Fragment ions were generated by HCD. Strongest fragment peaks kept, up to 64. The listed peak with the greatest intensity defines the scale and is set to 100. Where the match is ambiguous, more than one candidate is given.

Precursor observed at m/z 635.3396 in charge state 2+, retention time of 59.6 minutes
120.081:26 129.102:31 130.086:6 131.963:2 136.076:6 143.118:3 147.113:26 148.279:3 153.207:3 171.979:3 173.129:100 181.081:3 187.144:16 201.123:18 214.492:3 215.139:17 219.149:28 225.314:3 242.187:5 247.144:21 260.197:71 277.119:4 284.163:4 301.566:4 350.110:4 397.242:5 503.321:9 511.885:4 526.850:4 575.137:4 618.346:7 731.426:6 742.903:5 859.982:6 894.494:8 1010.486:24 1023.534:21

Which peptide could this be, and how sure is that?
VFEYLDKDLK 0.99

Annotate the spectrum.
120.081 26 imm F
129.102 31 y1-H2O
130.086 6 y1-NH3
131.963 2 ?
136.076 6 imm Y
143.118 3 ?
147.113 26 y1
148.279 3 ?
153.207 3 ?
171.979 3 ?
173.129 100 ?
181.081 3 ?
187.144 16 ?
201.123 18 ?
214.492 3 ?
215.139 17 ?
219.149 28 a2
225.314 3 ?
242.187 5 y2-H2O
247.144 21 b2
260.197 71 y2
277.119 4 int. FE
284.163 4 ?
301.566 4 ?
350.110 4 ?
397.242 5 ?
503.321 9 y4
511.885 4 ?
526.850 4 ?
575.137 4 ?
618.346 7 y5
731.426 6 y6
742.903 5 ?
859.982 6 ?
894.494 8 y7
1010.486 24 b8
1023.534 21 y8

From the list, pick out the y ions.
y1, y2, y4, y5, y6, y7 and y8.

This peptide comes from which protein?
Cyclin-dependent kinase 16 (CDK16, Q00536), residues 239 to 248 (shared; other genes: 1).

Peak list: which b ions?
b2 and b8.